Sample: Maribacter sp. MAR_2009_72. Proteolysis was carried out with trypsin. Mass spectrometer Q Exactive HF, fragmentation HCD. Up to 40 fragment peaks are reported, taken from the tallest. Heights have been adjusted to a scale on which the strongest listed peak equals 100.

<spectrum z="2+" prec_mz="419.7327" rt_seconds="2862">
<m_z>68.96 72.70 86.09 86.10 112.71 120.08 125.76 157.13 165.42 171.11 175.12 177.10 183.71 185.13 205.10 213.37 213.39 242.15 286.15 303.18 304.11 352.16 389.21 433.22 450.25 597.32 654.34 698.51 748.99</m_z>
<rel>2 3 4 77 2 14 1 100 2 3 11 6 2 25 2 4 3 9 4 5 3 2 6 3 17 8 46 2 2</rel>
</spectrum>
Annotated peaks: y1 +R (175.12) | y2 +Q (303.18) | y3 +F (450.25) | y4 +F (597.32) | y5 +G (654.34) | b2 +AL (185.13) | b3 +G (242.15) | y2-NH3 (286.15) | y3-NH3 (433.22) | a2 (157.13) | internal LG (171.11) | internal GF-CO (177.10) | internal GF (205.10) | internal GFF (352.16) | immonium L/I (86.10) | immonium F (120.08)
Candidate: ALGFFQR (confidence 99%)
Share of listed intensity explained: 90%; Backbone bonds with an ion: 5 of 6; Observed mass: 837.451 Da; Residues whose order the peaks leave open: A1-L2